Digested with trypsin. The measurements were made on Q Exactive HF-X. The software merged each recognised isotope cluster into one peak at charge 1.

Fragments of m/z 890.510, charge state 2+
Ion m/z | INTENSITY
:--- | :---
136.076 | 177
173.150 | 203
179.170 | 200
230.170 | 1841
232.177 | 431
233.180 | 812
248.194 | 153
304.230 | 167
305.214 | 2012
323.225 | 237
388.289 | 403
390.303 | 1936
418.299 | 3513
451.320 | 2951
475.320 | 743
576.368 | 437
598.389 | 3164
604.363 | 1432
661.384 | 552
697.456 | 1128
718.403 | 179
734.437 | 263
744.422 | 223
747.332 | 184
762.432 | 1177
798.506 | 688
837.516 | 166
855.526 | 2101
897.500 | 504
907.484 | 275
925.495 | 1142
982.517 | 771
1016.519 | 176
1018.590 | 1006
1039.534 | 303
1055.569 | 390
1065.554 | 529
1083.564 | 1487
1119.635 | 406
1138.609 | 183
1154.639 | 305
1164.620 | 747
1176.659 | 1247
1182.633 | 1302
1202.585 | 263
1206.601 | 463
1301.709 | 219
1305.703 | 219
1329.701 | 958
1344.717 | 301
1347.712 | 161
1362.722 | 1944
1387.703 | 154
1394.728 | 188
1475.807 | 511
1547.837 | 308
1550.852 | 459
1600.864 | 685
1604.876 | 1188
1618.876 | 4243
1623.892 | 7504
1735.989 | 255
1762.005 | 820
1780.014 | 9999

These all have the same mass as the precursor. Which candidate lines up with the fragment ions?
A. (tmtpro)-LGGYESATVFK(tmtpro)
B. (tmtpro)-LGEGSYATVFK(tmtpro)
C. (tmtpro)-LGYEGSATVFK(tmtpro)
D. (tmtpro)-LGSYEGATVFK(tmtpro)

Best fit: B
How many b and y ions does each candidate match? 12 for A, 16 for B, 12 for C and 12 for D.

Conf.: very high
Peak identities:
136.076,immonium Y
305.214,whole tag
390.303,a1
418.299,b1
451.320,y1
475.320,b2
576.368,a3
598.389,y2
604.363,b3
661.384,b4
697.456,y3
798.506,y4
982.517,b7
1055.569,a8
1065.554,b8-H2O
1083.564,b8
1119.635,y7
1154.639,a9
1164.620,b9-H2O
1176.659,y8
1182.633,b9
1301.709,a10
1305.703,y9
1329.701,b10
1344.717,y10-H2O
1362.722,y10
1780.014,precursor